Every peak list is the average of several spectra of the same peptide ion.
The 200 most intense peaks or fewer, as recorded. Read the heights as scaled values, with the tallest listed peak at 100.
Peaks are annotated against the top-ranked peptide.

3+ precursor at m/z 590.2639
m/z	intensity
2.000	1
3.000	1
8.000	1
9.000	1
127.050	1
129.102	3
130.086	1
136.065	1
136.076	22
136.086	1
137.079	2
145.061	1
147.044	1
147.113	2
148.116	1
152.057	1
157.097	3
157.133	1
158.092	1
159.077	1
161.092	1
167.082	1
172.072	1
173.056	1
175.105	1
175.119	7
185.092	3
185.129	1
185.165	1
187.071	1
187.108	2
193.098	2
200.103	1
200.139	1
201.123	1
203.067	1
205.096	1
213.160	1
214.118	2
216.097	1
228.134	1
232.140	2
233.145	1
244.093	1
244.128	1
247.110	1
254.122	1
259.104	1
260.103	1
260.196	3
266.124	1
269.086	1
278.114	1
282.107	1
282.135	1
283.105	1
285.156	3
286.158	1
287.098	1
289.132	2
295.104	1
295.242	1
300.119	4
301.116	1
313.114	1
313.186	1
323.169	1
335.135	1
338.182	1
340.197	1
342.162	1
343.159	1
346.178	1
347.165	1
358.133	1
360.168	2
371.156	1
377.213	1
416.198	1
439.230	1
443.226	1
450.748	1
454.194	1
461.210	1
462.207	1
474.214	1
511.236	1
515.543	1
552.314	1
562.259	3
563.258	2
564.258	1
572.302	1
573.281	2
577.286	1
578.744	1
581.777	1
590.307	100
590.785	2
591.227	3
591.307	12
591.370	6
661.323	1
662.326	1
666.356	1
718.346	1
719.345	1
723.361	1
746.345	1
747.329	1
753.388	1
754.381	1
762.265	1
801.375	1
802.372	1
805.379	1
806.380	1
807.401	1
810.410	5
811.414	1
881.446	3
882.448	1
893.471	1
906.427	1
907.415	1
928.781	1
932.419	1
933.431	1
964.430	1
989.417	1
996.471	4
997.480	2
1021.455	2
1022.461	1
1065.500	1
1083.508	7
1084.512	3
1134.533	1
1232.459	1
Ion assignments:
- 129.10: y(1)-18
- 130.09: y(1)-17
- 136.08: Imm-Y
- 137.08: Imm-Y isotope
- 147.11: y(1)
- 148.12: y(1) isotope
- 244.09: internal-GN[+0.9840]A
- 260.10: b(3)-18
- 260.20: y(2)
- 278.11: b(3)
- 285.16: internal-NIG
- 286.16: internal-NIG isotope
- 301.12: internal-N[+0.9840]AN
- 335.14: b(4)
- 358.13: internal-GN[+0.9840]AN
- 474.21: y(8)-17(2+)
- 511.24: y(9)(2+)
- 577.29: y(5)
- 746.35: y(14)(2+)
- 801.38: y(7)
- 802.37: y(7) isotope
- 964.43: y(8)
- 1021.46: y(9)
- 1022.46: y(9) isotope
- 1134.53: y(10)
Interpretation: GGYGN[+0.9840]ANIGYSHSDDIK, 50%; else GGYGNAN[+0.9840]IGYSHSDDIK, 45%
Organism: Escherichia coli

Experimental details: organism=Escherichia coli. Peptide fragmentation: HCD.